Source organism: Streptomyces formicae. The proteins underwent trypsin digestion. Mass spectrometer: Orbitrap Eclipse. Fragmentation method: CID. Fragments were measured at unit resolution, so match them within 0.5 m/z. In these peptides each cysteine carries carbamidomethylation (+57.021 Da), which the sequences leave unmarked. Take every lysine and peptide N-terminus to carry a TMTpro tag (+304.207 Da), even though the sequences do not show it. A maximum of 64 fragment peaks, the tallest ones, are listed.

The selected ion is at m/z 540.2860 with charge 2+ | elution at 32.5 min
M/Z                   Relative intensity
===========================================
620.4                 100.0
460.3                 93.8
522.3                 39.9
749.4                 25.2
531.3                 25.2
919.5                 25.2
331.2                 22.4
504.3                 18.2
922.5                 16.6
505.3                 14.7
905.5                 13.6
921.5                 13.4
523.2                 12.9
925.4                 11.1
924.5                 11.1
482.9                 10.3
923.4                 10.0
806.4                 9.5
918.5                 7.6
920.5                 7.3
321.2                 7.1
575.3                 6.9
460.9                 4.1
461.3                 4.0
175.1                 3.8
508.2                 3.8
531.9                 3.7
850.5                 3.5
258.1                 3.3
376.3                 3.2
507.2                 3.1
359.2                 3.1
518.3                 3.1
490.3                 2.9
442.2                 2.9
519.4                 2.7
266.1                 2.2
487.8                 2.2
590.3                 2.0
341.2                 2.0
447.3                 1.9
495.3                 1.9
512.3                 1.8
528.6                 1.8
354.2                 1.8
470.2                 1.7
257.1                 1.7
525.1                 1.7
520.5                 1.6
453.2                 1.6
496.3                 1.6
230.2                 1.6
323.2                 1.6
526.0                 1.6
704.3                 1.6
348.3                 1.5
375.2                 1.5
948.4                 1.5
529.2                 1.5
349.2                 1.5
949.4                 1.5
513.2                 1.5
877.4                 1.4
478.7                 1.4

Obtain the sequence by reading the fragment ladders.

The neutral mass calculated from the precursor m/z 540.2860 and charge 2+ is 1078.557 Da.

In the y series, reading runs from the C-terminus and begins at water plus a proton (19.018):
y1 175.1: +156.1 = R
y(n) 331.2: +156.1 = a gap, perhaps R, or G + V
y(n) 460.3: +129.1 = E
y(n) 575.3: +115.0 = D
The gap from the last y ion to the whole peptide (MH+) is 504.3, which corresponds to a gap, perhaps A + E, or L/I + S, or T + V, after taking off the terminal +304.21

The b series is read from the N-terminus and starts from a proton (1.007):
b1 376.3: +375.3 = A with the terminal +304.21
b2 505.3: +129.0 = E
b3 620.4: +115.1 = D
b4 749.4: +129.0 = E
b5 806.4: +57.0 = G
b6 905.5: +99.1 = V
Gap between the last b ion and the whole peptide (MH+, less water): 156.1 = R

The matched sequence, AEDEGVR, has a theoretical mass of 1078.558 Da.

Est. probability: 0.99
Explained peaks: 620.4 = b3; 460.3 = y4; 749.4 = b4; 531.3 = precursor-H2O++; 331.2 = y3; 505.3 = b2; 905.5 = b6; 806.4 = b5; 575.3 = y5; 175.1 = y1; 376.3 = b1; 442.2 = y4-H2O